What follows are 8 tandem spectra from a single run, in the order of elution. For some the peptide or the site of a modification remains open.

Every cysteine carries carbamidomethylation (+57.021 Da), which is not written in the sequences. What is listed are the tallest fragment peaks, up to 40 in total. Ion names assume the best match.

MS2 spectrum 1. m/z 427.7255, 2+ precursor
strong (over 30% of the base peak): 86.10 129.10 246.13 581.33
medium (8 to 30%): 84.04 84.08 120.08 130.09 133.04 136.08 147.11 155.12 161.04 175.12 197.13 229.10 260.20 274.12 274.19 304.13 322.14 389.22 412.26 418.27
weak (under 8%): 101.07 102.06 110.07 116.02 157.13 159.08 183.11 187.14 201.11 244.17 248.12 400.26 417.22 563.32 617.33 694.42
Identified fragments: 147.11 [y(1)], 260.20 [y(2)], 418.27 [y(4)], 581.33 [y(5)], 694.42 [y(6)], 274.12 [b(2)], 129.10 [y(1)-H2O], 130.09 [y(1)-NH3], 400.26 [y(4)-H2O], 563.32 [y(5)-H2O], 133.04 [a(1)], 246.13 [a(2)], 159.08 [internal-GT], 304.13 [internal-YGT-H2O], 322.14 [internal-YGT], 84.08 [immonium K-NH3], 86.10 [immonium L/I], 136.08 [immonium Y]
First choice: CIYGTIK
Estimated confidence: very likely
Also possible: nothing close

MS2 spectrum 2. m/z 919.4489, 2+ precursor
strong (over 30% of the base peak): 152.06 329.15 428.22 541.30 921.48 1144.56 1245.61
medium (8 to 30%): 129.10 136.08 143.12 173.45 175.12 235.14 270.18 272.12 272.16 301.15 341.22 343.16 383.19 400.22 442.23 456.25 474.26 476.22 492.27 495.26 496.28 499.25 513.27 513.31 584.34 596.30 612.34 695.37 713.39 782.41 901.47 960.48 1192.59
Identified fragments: no assignments
First choice: no reliable match

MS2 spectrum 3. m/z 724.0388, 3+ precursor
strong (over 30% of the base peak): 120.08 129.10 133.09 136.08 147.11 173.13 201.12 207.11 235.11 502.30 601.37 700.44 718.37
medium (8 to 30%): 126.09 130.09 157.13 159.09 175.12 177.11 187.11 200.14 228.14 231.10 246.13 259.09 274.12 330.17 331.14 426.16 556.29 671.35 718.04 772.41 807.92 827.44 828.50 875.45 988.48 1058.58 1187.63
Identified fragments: no assignments
First choice: no confident match

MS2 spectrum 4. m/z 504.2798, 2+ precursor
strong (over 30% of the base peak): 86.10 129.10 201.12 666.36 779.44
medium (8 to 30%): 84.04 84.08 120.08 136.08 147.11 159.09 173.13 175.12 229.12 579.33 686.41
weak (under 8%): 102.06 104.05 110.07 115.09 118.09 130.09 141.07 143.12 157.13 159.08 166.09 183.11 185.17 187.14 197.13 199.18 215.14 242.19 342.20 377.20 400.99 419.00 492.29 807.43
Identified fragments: no assignments
First choice: unassigned

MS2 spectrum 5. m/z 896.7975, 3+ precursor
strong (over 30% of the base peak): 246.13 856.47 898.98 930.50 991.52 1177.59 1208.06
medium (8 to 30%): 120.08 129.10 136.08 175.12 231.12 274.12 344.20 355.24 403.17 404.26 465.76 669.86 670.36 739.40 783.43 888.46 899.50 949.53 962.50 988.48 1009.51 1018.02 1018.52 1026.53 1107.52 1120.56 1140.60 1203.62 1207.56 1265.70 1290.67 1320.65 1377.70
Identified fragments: no assignments
First choice: no confident match

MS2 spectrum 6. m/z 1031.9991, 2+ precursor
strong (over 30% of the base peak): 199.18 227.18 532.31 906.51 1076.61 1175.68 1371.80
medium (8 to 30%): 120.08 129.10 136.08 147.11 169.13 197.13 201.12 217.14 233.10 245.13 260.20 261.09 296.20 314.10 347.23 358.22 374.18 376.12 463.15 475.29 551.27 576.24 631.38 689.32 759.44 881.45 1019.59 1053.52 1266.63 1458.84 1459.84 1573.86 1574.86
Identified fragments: 147.11 [y(1)], 260.20 [y(2)], 129.10 [y(1)-H2O], 201.12 [a(2)], 120.08 [immonium F]
First choice: DLCDPNGLSFWVVGDQIK
Estimated confidence: long shot
Also possible: nothing close

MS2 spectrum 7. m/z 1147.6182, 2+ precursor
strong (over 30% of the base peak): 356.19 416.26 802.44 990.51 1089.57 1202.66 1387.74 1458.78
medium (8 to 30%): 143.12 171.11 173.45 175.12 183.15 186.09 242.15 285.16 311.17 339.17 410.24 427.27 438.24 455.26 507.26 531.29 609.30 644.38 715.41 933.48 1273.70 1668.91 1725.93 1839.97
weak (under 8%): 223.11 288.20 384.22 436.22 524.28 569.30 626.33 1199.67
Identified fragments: no assignments
First choice: not identified

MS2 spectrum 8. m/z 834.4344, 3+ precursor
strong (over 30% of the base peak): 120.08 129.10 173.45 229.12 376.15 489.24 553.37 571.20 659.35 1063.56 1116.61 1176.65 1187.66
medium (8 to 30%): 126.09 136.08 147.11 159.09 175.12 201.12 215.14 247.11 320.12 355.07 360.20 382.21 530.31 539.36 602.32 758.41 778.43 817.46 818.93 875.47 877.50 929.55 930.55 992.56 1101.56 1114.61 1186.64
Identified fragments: 175.12 [y(1)], 360.20 [y(3)], 530.31 [y(5)], 659.35 [y(6)], 758.41 [y(7)], 1101.56 [y(10)], 382.21 [b(4)-H2O], 136.08 [immonium Y]
First choice: NATLYINPALDITDEVVEGLNAR
Estimated confidence: very likely
Also possible: nothing close

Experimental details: The digestion used trypsin. Instrument: Orbitrap Fusion Lumos, HCD.